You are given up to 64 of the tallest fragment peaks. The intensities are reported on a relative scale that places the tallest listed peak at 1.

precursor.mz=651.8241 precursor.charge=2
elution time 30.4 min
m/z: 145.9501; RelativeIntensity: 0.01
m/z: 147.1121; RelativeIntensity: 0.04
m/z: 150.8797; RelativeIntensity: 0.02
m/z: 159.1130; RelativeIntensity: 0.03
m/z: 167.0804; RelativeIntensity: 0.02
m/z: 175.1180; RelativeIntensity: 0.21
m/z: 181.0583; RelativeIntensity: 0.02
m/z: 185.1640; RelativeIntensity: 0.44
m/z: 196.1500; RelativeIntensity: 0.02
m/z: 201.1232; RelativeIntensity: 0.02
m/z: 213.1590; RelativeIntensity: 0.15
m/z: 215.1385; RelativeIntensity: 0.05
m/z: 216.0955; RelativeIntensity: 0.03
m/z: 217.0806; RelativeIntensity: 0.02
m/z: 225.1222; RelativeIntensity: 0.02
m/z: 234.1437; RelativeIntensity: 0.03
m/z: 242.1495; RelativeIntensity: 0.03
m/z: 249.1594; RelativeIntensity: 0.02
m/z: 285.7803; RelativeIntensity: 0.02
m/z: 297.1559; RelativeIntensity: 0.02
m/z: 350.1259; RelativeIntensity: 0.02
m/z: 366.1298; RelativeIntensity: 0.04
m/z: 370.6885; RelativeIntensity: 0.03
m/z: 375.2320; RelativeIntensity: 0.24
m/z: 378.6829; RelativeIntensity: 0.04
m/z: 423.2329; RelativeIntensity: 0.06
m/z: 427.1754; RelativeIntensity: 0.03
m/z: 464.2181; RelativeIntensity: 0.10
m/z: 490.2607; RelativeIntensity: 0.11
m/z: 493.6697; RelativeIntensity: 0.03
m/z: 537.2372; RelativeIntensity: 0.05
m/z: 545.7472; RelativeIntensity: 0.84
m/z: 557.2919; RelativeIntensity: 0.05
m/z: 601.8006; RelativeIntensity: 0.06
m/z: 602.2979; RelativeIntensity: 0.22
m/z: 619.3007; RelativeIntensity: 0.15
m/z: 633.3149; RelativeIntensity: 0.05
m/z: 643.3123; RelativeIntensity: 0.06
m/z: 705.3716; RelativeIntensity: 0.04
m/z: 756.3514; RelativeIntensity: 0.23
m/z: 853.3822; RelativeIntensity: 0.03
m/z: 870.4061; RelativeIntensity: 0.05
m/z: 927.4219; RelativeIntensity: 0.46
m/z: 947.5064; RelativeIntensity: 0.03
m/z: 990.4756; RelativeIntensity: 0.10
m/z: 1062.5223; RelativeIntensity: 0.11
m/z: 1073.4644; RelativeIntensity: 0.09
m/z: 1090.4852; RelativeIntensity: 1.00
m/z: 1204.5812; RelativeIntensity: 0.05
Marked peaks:
175.12 y1
375.23 y3
490.26 y4
619.30 y5
756.35 y6
378.68 y6(2+)
870.41 y7
927.42 y8
464.22 y8(2+)
1090.49 y9
545.75 y9(2+)
213.16 b2
853.38 y7-NH3
1073.46 y9-NH3
537.24 y9-NH3(2+)
185.16 a2
643.31 p-NH3(2+)
201.12 internal-TV
217.08 internal-DT
First choice: VIYGNHEDTVR
Estimated confidence: 99%
Could also be: none
PTMs: none
Elemental formula: C56H87N17O19
Theoretical neutral mass: 1301.6364 Da
Mass error: -2.1 ppm
Explained intensity: 77%
Bond coverage: 8 of 10
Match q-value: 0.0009
Residues the ladder does not order: V1-I2, T9-V10

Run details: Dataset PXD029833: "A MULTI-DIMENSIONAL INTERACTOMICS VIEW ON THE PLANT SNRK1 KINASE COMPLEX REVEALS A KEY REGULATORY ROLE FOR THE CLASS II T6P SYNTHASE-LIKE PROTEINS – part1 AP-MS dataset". The sample was taken from Arabidopsis thaliana. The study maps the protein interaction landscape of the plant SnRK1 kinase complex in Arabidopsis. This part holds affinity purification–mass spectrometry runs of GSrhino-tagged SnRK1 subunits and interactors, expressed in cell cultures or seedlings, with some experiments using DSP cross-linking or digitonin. Protease used: trypsin.